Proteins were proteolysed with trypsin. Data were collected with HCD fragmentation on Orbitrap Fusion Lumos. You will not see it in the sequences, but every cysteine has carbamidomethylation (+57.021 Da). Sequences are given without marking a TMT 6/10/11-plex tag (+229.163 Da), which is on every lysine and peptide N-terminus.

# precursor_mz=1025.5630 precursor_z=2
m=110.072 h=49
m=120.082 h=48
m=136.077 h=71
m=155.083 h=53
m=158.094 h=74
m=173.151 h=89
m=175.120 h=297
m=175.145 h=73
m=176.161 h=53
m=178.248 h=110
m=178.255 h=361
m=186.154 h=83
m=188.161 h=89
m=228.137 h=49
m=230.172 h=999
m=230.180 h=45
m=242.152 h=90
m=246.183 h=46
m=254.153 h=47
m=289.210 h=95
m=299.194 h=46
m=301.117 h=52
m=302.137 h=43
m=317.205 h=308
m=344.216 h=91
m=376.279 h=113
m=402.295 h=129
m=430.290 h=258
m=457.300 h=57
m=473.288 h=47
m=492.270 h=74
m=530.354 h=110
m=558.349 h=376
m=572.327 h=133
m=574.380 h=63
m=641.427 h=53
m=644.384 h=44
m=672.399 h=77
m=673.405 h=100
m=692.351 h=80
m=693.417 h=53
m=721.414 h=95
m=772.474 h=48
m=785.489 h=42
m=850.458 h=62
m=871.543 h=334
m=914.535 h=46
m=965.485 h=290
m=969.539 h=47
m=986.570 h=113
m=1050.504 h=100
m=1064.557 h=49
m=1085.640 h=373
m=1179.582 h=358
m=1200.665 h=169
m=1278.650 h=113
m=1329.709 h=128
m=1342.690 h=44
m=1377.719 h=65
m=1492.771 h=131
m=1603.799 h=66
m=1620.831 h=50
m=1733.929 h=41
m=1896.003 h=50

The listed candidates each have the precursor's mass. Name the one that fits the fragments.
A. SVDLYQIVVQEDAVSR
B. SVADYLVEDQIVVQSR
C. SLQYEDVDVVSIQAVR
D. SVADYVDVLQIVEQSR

SLQYEDVDVVSIQAVR, option C. Match counts for b and y ions: 4 for A, 3 for B, 22 for C and 3 for D.

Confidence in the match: confident, 99%
Assignments: 175.120 is y1; 473.288 is y4; 673.405 is y6; 772.474 is y7; 871.543 is y8; 986.570 is y9; 1085.640 is y10; 1200.665 is y11; 1329.709 is y12; 1492.771 is y13; 1620.831 is y14; 1733.929 is y15; 317.205 is b1; 430.290 is b2; 558.349 is b3; 721.414 is b4; 850.458 is b5; 965.485 is b6; 1064.557 is b7; 1179.582 is b8; 1278.650 is b9; 1377.719 is b10; 158.094 is y1-NH3; 969.539 is y9-NH3; 1603.799 is y14-NH3; 289.210 is a1; 402.295 is a2; 530.354 is a3; 693.417 is a4; 242.152 is internal LQ; 136.077 is imm(Y); 230.172 is whole tag